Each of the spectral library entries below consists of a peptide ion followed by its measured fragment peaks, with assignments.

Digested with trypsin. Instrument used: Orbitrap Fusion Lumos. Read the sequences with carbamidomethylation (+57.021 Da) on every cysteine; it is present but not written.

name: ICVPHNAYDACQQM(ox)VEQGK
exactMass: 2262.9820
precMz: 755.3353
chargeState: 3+
peaks:
  - {mz: 175.119, intensity: 22}
  - {mz: 204.134, intensity: 48, annotation: "y2"}
  - {mz: 232.112, intensity: 15}
  - {mz: 233.095, intensity: 20}
  - {mz: 235.119, intensity: 47}
  - {mz: 240.098, intensity: 21}
  - {mz: 241.082, intensity: 19}
  - {mz: 243.134, intensity: 17}
  - {mz: 246.127, intensity: 14, annotation: "a2"}
  - {mz: 258.108, intensity: 29}
  - {mz: 261.091, intensity: 28}
  - {mz: 274.122, intensity: 68, annotation: "b2"}
  - {mz: 282.182, intensity: 19}
  - {mz: 289.097, intensity: 15}
  - {mz: 314.183, intensity: 23, annotation: "y3-18"}
  - {mz: 315.167, intensity: 51, annotation: "y3-17"}
  - {mz: 332.194, intensity: 38, annotation: "y3"}
  - {mz: 349.161, intensity: 29, annotation: "int. PHN"}
  - {mz: 351.142, intensity: 15}
  - {mz: 356.164, intensity: 20}
  - {mz: 374.177, intensity: 16}
  - {mz: 387.136, intensity: 23}
  - {mz: 420.200, intensity: 33, annotation: "int. PHNA"}
  - {mz: 426.199, intensity: 19}
  - {mz: 443.227, intensity: 32, annotation: "y4-18"}
  - {mz: 461.236, intensity: 51, annotation: "y4"}
  - {mz: 503.221, intensity: 19}
  - {mz: 512.284, intensity: 72}
  - {mz: 513.184, intensity: 16}
  - {mz: 529.311, intensity: 17}
  - {mz: 535.741, intensity: 16, annotation: "b9^2"}
  - {mz: 555.269, intensity: 13}
  - {mz: 560.306, intensity: 44, annotation: "y5"}
  - {mz: 583.263, intensity: 21, annotation: "int. PHNAY"}
  - {mz: 601.237, intensity: 19}
  - {mz: 643.342, intensity: 37, annotation: "y6-64"}
  - {mz: 698.291, intensity: 100, annotation: "int. PHNAYD"}
  - {mz: 707.342, intensity: 39, annotation: "y6"}
  - {mz: 721.347, intensity: 28, annotation: "b6"}
  - {mz: 737.469, intensity: 21}
  - {mz: 738.453, intensity: 18}
  - {mz: 769.329, intensity: 40}
  - {mz: 792.383, intensity: 39, annotation: "b7"}
  - {mz: 797.360, intensity: 26}
  - {mz: 818.376, intensity: 25, annotation: "y7-17"}
  - {mz: 835.398, intensity: 22, annotation: "y7"}
  - {mz: 865.407, intensity: 19}
  - {mz: 868.400, intensity: 13}
  - {mz: 882.432, intensity: 38}
  - {mz: 929.376, intensity: 22}
  - {mz: 946.421, intensity: 20}
  - {mz: 957.390, intensity: 31}
  - {mz: 971.407, intensity: 16}
  - {mz: 1028.432, intensity: 21}
  - {mz: 1042.458, intensity: 16}
  - {mz: 1046.478, intensity: 17}
  - {mz: 1059.485, intensity: 16, annotation: "y9-64"}
  - {mz: 1070.474, intensity: 62, annotation: "b9"}
  - {mz: 1123.538, intensity: 13}
  - {mz: 1141.516, intensity: 54, annotation: "b10"}
  - {mz: 1210.545, intensity: 19}
  - {mz: 1301.542, intensity: 15, annotation: "b11"}
  - {mz: 1339.623, intensity: 15}
  - {mz: 1492.773, intensity: 23}
Estimated confidence: 0.99

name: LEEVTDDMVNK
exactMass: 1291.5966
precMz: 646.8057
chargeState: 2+
peaks:
  - {mz: 129.102, intensity: 15, annotation: "y1-18"}
  - {mz: 136.076, intensity: 6}
  - {mz: 147.113, intensity: 8, annotation: "y1"}
  - {mz: 175.119, intensity: 6}
  - {mz: 183.113, intensity: 12, annotation: "int. VT-18"}
  - {mz: 197.128, intensity: 8}
  - {mz: 200.139, intensity: 9}
  - {mz: 201.123, intensity: 16, annotation: "int. VT"}
  - {mz: 215.139, intensity: 100, annotation: "a2"}
  - {mz: 217.082, intensity: 4, annotation: "int. TD"}
  - {mz: 229.118, intensity: 6, annotation: "int. EV"}
  - {mz: 237.123, intensity: 25}
  - {mz: 241.082, intensity: 6, annotation: "int. EE-18"}
  - {mz: 243.134, intensity: 88, annotation: "b2"}
  - {mz: 247.074, intensity: 6, annotation: "int. DM"}
  - {mz: 259.092, intensity: 13, annotation: "int. EE"}
  - {mz: 261.156, intensity: 41, annotation: "y2"}
  - {mz: 265.118, intensity: 4}
  - {mz: 312.156, intensity: 7}
  - {mz: 332.109, intensity: 35, annotation: "int. TDD"}
  - {mz: 358.161, intensity: 4, annotation: "int. EEV"}
  - {mz: 360.224, intensity: 20, annotation: "y3"}
  - {mz: 362.102, intensity: 7, annotation: "int. DDM"}
  - {mz: 372.177, intensity: 29, annotation: "b3"}
  - {mz: 387.151, intensity: 5}
  - {mz: 431.178, intensity: 8, annotation: "int. VTDD"}
  - {mz: 435.154, intensity: 5}
  - {mz: 441.198, intensity: 4}
  - {mz: 444.293, intensity: 6}
  - {mz: 451.230, intensity: 10}
  - {mz: 461.169, intensity: 4, annotation: "int. DDMV"}
  - {mz: 463.149, intensity: 16, annotation: "int. TDDM"}
  - {mz: 486.220, intensity: 5}
  - {mz: 491.264, intensity: 19, annotation: "y4"}
  - {mz: 524.198, intensity: 5}
  - {mz: 534.223, intensity: 5}
  - {mz: 542.209, intensity: 14}
  - {mz: 544.208, intensity: 4}
  - {mz: 560.222, intensity: 10}
  - {mz: 562.215, intensity: 14}
  - {mz: 577.256, intensity: 6}
  - {mz: 606.291, intensity: 21, annotation: "y5"}
  - {mz: 615.267, intensity: 6}
  - {mz: 673.249, intensity: 5}
  - {mz: 673.364, intensity: 7}
  - {mz: 691.260, intensity: 10}
  - {mz: 721.319, intensity: 22, annotation: "y6"}
  - {mz: 735.353, intensity: 4}
  - {mz: 788.390, intensity: 10}
  - {mz: 804.351, intensity: 6, annotation: "y7-18"}
  - {mz: 822.365, intensity: 60, annotation: "y7"}
  - {mz: 916.479, intensity: 10}
  - {mz: 921.436, intensity: 29, annotation: "y8"}
  - {mz: 936.425, intensity: 15}
  - {mz: 1032.471, intensity: 9}
  - {mz: 1033.456, intensity: 7, annotation: "y9-17"}
  - {mz: 1049.493, intensity: 4}
  - {mz: 1050.478, intensity: 42, annotation: "y9"}
  - {mz: 1063.471, intensity: 4}
  - {mz: 1118.541, intensity: 8}
  - {mz: 1161.507, intensity: 6, annotation: "y10-18"}
  - {mz: 1179.519, intensity: 12, annotation: "y10"}
  - {mz: 1219.589, intensity: 17}
  - {mz: 1429.691, intensity: 8}
Estimated confidence: 0.99

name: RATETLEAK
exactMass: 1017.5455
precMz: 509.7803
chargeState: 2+
peaks:
  - {mz: 102.055, intensity: 5, annotation: "imm(E)"}
  - {mz: 129.102, intensity: 15, annotation: "y1-18"}
  - {mz: 130.086, intensity: 9, annotation: "y1-17"}
  - {mz: 147.113, intensity: 16, annotation: "y1"}
  - {mz: 175.119, intensity: 4}
  - {mz: 181.061, intensity: 1}
  - {mz: 198.087, intensity: 2}
  - {mz: 200.139, intensity: 5, annotation: "y2-18"}
  - {mz: 201.123, intensity: 1, annotation: "y2-17"}
  - {mz: 218.150, intensity: 26, annotation: "y2"}
  - {mz: 272.171, intensity: 16}
  - {mz: 312.102, intensity: 1}
  - {mz: 329.130, intensity: 1}
  - {mz: 329.182, intensity: 7, annotation: "y3-18"}
  - {mz: 347.193, intensity: 3, annotation: "y3"}
  - {mz: 412.255, intensity: 3}
  - {mz: 443.206, intensity: 1}
  - {mz: 445.239, intensity: 1}
  - {mz: 458.236, intensity: 6, annotation: "b4"}
  - {mz: 492.256, intensity: 1}
  - {mz: 500.775, intensity: 3, annotation: "parent-18^2"}
  - {mz: 501.269, intensity: 4, annotation: "parent-17^2"}
  - {mz: 501.761, intensity: 1}
  - {mz: 515.259, intensity: 2}
  - {mz: 531.289, intensity: 2, annotation: "a5"}
  - {mz: 541.272, intensity: 5, annotation: "b5-18"}
  - {mz: 542.265, intensity: 2}
  - {mz: 559.284, intensity: 20, annotation: "b5"}
  - {mz: 561.325, intensity: 1, annotation: "y5"}
  - {mz: 600.347, intensity: 2}
  - {mz: 627.344, intensity: 1}
  - {mz: 628.343, intensity: 3}
  - {mz: 644.373, intensity: 13, annotation: "a6"}
  - {mz: 654.356, intensity: 3, annotation: "b6-18"}
  - {mz: 655.343, intensity: 2, annotation: "b6-17"}
  - {mz: 672.368, intensity: 30, annotation: "b6"}
  - {mz: 729.391, intensity: 1}
  - {mz: 746.259, intensity: 1}
  - {mz: 756.391, intensity: 3}
  - {mz: 773.415, intensity: 28, annotation: "a7"}
  - {mz: 783.400, intensity: 2, annotation: "b7-18"}
  - {mz: 784.384, intensity: 6, annotation: "b7-17"}
  - {mz: 801.409, intensity: 74, annotation: "b7"}
  - {mz: 827.433, intensity: 2}
  - {mz: 844.452, intensity: 17, annotation: "a8"}
  - {mz: 862.449, intensity: 1, annotation: "y8"}
  - {mz: 872.446, intensity: 20, annotation: "b8"}
  - {mz: 889.473, intensity: 2}
  - {mz: 890.458, intensity: 6}
  - {mz: 1018.552, intensity: 100, annotation: "parent"}
  - {mz: 1397.713, intensity: 1}
Estimated confidence: 0.99

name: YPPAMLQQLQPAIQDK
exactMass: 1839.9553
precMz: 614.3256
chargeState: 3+
peaks:
  - {mz: 147.111, intensity: 7, annotation: "y1"}
  - {mz: 159.112, intensity: 12}
  - {mz: 169.097, intensity: 10}
  - {mz: 173.092, intensity: 8}
  - {mz: 175.119, intensity: 6}
  - {mz: 183.149, intensity: 15}
  - {mz: 197.128, intensity: 11}
  - {mz: 199.180, intensity: 29}
  - {mz: 201.123, intensity: 10}
  - {mz: 211.144, intensity: 10}
  - {mz: 214.155, intensity: 14}
  - {mz: 227.175, intensity: 11}
  - {mz: 229.118, intensity: 8}
  - {mz: 233.128, intensity: 7, annotation: "a2"}
  - {mz: 240.098, intensity: 6}
  - {mz: 242.150, intensity: 22}
  - {mz: 244.165, intensity: 12}
  - {mz: 266.151, intensity: 7, annotation: "int. PPA"}
  - {mz: 282.181, intensity: 6, annotation: "int. PAI"}
  - {mz: 336.189, intensity: 7, annotation: "y6^2"}
  - {mz: 355.233, intensity: 19}
  - {mz: 357.177, intensity: 7, annotation: "int. IQD"}
  - {mz: 372.187, intensity: 9, annotation: "y3-18"}
  - {mz: 373.173, intensity: 10, annotation: "y3-17"}
  - {mz: 390.199, intensity: 12, annotation: "y3"}
  - {mz: 397.191, intensity: 9, annotation: "int. PPAM"}
  - {mz: 410.240, intensity: 6, annotation: "int. LQPA"}
  - {mz: 429.213, intensity: 7, annotation: "b4"}
  - {mz: 438.271, intensity: 8}
  - {mz: 440.250, intensity: 8}
  - {mz: 503.283, intensity: 14, annotation: "y4"}
  - {mz: 510.275, intensity: 9, annotation: "int. PPAML"}
  - {mz: 525.265, intensity: 7, annotation: "int. PAIQD"}
  - {mz: 539.317, intensity: 6}
  - {mz: 560.253, intensity: 30, annotation: "b5"}
  - {mz: 574.315, intensity: 9, annotation: "y5"}
  - {mz: 584.349, intensity: 6}
  - {mz: 638.332, intensity: 9, annotation: "int. PPAMLQ"}
  - {mz: 650.349, intensity: 17}
  - {mz: 671.373, intensity: 100, annotation: "y6"}
  - {mz: 673.339, intensity: 30, annotation: "b6"}
  - {mz: 687.883, intensity: 24}
  - {mz: 688.376, intensity: 7}
  - {mz: 737.380, intensity: 30}
  - {mz: 739.405, intensity: 6}
  - {mz: 749.358, intensity: 7}
  - {mz: 766.390, intensity: 7}
  - {mz: 773.393, intensity: 6}
  - {mz: 781.419, intensity: 9, annotation: "y7-18"}
  - {mz: 782.406, intensity: 28, annotation: "y7-17"}
  - {mz: 784.465, intensity: 9}
  - {mz: 789.398, intensity: 14}
  - {mz: 799.432, intensity: 7, annotation: "y7"}
  - {mz: 801.394, intensity: 19, annotation: "b7"}
  - {mz: 836.451, intensity: 29}
  - {mz: 854.444, intensity: 7}
  - {mz: 885.504, intensity: 10}
  - {mz: 912.476, intensity: 20}
  - {mz: 929.451, intensity: 28, annotation: "b8"}
  - {mz: 935.515, intensity: 17}
  - {mz: 959.486, intensity: 6}
  - {mz: 1063.567, intensity: 8}
  - {mz: 1164.621, intensity: 29}
  - {mz: 1374.759, intensity: 32}
Estimated confidence: 0.99